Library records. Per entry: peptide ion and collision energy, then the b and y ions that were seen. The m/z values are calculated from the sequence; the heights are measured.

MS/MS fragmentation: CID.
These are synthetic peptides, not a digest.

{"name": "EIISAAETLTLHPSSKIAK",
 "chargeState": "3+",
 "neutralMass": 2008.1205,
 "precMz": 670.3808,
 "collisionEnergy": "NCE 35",
 "mz_array": [218.150,230.168,243.134,273.684,317.200,331.234,356.218,365.727,434.256,443.250,459.329,514.287,541.322,546.361,585.324,597.864,633.393,640.348,648.388,712.909,714.367,730.446,732.391,748.428,783.946,815.415,827.462,867.505,884.004,896.496,928.499,932.015,940.546,980.589,1029.546,1081.636,1142.630,1194.720,1550.806],
 "intensity_array": [1,1,2,1,1,1,1,1,2,1,3,1,7,1,1,2,3,2,13,24,2,2,1,67,29,1,100,1,32,2,1,2,1,1,1,1,1,1,1],
 "ion": ["y2+","y4++","b2+","y5++","y6++","y3+","b3+","y7++","y8++","b4+","y4+","b5+","y10++","y5+","b6+","y11++","y6+","b12++","y12++","y13++","b7+","y7+","b14++","y14++","y15++","b8+","y16++","y8+","y17++","b17++","b9+","b18++","y18++","y9+","b10+","y10+","b11+","y11+","b15+"]}

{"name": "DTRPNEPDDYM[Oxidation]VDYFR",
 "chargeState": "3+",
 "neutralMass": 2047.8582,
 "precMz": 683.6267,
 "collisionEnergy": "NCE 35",
 "mz_array": [217.082,243.129,322.187,350.177,357.164,373.183,405.691,423.694,463.204,470.236,485.251,505.226,520.718,562.740,584.279,600.278,602.249,620.253,668.779,675.767,699.346,713.321,725.301,733.301,782.815,790.322,810.374,838.849,846.381,864.346,916.899,925.401,937.881,967.423,1009.445,1040.428,1124.472,1203.491,1239.499,1336.551,1350.527,1449.595,1465.594,1564.622],
 "intensity_array": [1,1,9,1,2,11,2,19,2,3,22,26,10,6,6,72,51,3,100,46,77,52,64,3,21,1,2,28,39,22,5,10,7,1,10,19,4,8,1,2,1,1,1,1],
 "ion": ["b2+","y3++","y2+","y5++","b6++","b3+","b7++","y6++","b8++","b4+","y3+","y7++","b9++","y8++","b5+","y4+","b10++","y9++","y10++","b11++","y5+","b6+","b12++","y11++","b13++","y12++","b7+","y13++","y6+","b14++","y14++","b8+","b15++","y15++","y7+","b9+","y8+","b10+","y9+","y10+","b11+","b12+","y11+","b13+"]}

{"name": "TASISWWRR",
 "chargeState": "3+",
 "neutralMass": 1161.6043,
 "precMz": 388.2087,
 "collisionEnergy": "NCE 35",
 "mz_array": [166.114,173.092,175.119,259.153,260.124,331.220,352.193,373.208,395.709,452.251,460.240,495.767,517.299,531.286,646.320,703.379,790.411],
 "intensity_array": [1,12,1,1,1,1,1,1,4,3,1,100,1,9,1,1,1],
 "ion": ["y2++","b2+","y1+","y3++","b3+","y2+","y4++","b4+","y5++","y6++","b5+","y7++","y3+","y8++","b6+","y4+","y5+"]}